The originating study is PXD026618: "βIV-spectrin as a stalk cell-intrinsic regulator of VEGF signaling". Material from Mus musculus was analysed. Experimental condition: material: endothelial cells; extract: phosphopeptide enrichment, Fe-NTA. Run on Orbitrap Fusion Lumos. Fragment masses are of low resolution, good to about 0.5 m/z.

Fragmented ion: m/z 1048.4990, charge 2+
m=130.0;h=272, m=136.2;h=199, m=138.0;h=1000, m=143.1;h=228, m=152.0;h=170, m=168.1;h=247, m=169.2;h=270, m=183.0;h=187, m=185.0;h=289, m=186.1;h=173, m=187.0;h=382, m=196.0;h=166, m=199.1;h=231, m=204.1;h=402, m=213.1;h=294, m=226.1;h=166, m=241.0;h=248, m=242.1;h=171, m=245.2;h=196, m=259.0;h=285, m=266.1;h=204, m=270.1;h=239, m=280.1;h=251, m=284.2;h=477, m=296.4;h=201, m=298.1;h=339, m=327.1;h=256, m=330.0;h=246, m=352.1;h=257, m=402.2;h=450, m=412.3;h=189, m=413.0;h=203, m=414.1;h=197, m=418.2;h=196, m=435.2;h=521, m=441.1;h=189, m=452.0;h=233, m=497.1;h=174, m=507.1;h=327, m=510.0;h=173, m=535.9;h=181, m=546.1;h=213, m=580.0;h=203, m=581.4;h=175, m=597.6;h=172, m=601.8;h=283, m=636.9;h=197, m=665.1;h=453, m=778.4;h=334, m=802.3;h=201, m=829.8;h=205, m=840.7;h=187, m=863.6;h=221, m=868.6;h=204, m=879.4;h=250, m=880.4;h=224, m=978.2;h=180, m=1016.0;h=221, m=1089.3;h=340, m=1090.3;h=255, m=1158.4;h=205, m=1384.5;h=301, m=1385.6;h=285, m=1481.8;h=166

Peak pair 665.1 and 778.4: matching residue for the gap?
That is a gap of 113.3, so it matches leucine or isoleucine (L/I) (residue mass 113.1).

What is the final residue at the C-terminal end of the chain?
The residue is arginine (R).

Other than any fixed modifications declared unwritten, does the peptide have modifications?
Yes. What should be reported: phosphorylation on S9.

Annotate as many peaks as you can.
435.2  y3
284.2  b3
665.1  y5
778.4  y6
1385.6  y11
879.4  y7
143.1  a2
266.1  b3-H2O
580.0  y10-H3PO4²⁺
136.2  imm Y
418.2  y3-NH3

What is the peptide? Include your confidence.
  AVLESNPES(ph)PITITEPYR (confidence 98%)

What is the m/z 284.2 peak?
Identity of m/z 284.2: b3 - the first 3 residues (AVL), charge 1+.

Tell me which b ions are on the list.
b3.